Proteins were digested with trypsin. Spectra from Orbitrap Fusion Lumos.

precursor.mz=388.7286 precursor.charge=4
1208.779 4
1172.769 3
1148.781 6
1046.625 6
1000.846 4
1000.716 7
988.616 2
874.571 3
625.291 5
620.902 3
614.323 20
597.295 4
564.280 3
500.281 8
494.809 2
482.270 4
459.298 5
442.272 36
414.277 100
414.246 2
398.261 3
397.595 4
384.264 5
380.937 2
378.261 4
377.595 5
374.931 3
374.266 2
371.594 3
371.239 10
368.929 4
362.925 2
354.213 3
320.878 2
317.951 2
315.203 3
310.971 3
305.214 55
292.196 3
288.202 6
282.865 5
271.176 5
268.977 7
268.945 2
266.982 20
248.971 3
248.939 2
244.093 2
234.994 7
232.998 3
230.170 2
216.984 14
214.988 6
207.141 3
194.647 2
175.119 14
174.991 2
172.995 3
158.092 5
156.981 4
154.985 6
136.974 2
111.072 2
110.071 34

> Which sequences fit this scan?
[TMTpro]-HK[TMTpro]NEM[Oxidation]LR, 98%

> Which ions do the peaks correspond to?
imm H at 110.071, y1-NH3 at 158.092, y1 at 175.119, internal NE at 244.093, y2-NH3 at 271.176, y2 at 288.202, b2+++ at 292.196, intact tag at 305.214, y3-CH4SO at 371.239, a1 at 414.277, b1 at 442.272, b3++ at 494.809, y4-CH4SO at 500.281, y4 at 564.280, y5-CH4SO at 614.323, b2 at 874.571, b3 at 988.616, y6-CH4SO at 1046.625

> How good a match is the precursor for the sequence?
We calculate m/z 388.7285, so the error is +0.3 ppm.

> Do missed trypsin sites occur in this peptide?
Yes; the enzyme missed 1, after K2.

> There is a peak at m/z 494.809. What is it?
The ion b3++ accounts for m/z 494.809: the first 3 residues (HKN), charge 2+.